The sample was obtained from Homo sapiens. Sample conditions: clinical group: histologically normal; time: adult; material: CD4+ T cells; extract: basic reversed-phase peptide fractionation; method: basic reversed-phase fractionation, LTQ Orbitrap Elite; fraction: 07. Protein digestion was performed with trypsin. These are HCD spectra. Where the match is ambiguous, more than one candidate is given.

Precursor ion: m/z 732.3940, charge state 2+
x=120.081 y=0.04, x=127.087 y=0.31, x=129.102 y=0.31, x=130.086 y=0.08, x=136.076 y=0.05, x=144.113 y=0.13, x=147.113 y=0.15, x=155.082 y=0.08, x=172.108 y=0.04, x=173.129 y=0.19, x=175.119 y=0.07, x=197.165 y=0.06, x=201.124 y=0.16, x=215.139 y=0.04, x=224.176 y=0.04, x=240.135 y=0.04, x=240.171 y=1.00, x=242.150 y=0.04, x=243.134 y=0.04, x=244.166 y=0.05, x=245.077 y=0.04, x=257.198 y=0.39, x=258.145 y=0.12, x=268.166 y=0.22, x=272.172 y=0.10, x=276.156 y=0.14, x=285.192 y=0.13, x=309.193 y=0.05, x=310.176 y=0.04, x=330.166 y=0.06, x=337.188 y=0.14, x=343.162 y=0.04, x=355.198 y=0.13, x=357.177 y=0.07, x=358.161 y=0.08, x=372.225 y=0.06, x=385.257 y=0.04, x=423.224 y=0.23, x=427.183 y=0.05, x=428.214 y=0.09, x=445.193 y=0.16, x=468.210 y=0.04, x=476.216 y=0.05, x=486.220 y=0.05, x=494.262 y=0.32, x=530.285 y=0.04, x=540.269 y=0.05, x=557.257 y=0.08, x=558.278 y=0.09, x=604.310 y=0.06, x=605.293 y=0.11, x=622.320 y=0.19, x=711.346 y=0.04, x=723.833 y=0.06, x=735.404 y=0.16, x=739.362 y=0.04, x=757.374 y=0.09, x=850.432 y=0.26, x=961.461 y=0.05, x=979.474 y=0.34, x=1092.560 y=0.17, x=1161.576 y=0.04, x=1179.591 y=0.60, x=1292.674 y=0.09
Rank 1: (carb)-KISLEDIQAFEK
Posterior probability: 99%
Mods: carbamylation on the N-terminus | Chemical formula: C65H106N16O22 | Mass error: +4.6 ppm | Matched intensity: 68% | Protein: DnaJ homolog subfamily C member 9 (DNAJC9, Q8WXX5) | Residues whose order the peaks leave open: none
Peaks accounted for:
147.113  y1
276.156  y2
423.224  y3
494.262  y4
622.320  y5
735.404  y6
850.432  y7
979.474  y8
1092.560  y9
1179.591  y10
1292.674  y11
172.108  b1
285.192  b2
372.225  b3
129.102  y1-H2O
130.086  y1-NH3
258.145  y2-H2O
604.310  y5-H2O
605.293  y5-NH3
961.461  y8-H2O
1161.576  y10-H2O
268.166  b2-NH3
355.198  b3-NH3
144.113  a1
257.198  a2
173.129  IS-CO internal
201.124  IS internal
215.139  LE-CO internal
242.150  IQ internal
243.134  LE internal
245.077  ED internal
330.166  SLE internal
357.177  DIQ internal
358.161  LED internal
428.214  DIQA internal
445.193  SLED internal
476.216  QAFE internal
486.220  EDIQ internal
120.081  immonium F